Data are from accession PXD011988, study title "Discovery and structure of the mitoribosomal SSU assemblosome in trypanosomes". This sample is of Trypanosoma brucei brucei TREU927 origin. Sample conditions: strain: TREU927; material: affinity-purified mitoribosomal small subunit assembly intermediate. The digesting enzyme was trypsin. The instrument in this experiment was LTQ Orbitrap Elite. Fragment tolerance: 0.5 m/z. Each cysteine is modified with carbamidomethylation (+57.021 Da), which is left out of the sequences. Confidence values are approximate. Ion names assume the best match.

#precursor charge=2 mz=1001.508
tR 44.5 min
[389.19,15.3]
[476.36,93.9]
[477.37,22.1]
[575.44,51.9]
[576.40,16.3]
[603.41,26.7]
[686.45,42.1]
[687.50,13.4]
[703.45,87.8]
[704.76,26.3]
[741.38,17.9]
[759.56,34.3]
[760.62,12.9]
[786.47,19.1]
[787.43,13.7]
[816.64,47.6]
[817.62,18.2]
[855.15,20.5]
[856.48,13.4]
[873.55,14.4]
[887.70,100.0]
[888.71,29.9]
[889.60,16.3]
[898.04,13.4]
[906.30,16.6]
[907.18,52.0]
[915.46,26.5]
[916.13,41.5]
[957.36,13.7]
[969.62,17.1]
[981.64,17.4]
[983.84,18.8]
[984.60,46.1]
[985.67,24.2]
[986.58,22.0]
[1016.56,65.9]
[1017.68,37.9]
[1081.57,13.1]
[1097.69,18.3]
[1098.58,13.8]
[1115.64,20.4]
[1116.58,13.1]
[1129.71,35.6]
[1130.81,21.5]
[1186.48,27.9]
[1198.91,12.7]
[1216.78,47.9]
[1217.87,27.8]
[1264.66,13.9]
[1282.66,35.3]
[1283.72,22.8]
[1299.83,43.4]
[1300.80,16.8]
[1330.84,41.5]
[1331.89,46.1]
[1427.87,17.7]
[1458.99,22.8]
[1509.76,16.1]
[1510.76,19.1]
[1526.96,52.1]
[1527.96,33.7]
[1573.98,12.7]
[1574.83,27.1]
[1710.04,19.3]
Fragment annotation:
mz,ion
389.19,y3
476.36,y4
575.44,y5
703.45,y6
816.64,y7
887.70,y8
1016.56,y9
1129.71,y10
1216.78,y11
1330.84,y12
1458.99,y13
1573.98,y14
786.47,b7
873.55,b8
1115.64,b10
1186.48,b11
1299.83,b12
1427.87,b13
1526.96,b14
856.48,b8-NH3
969.62,b9-NH3
1097.69,b10-H2O
1282.66,b12-NH3
1509.76,b14-NH3
1710.04,b16-NH3
477.37,y4 isotope
576.40,y5 isotope
817.62,y7 isotope
888.71,y8 isotope
1017.68,y9 isotope
1116.58,b10 isotope
1130.81,y10 isotope
1217.87,y11 isotope
1283.72,b12-NH3 isotope
1300.80,b12 isotope
1527.96,b14 isotope
Best match: TAQQDQNSLEALQVSIEK
P(correct): 99%
Modified residues: none | Formula: C83H140N24O33 | Bonds covered: 12 of 17 | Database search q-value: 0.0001 | Protein: Uncharacterized protein (Tb03.1J15.780, Q57XV1) | Residues: 795-812 | Protein's organism: Trypanosoma brucei | Order taken from the database: T1-Q4, I16-K18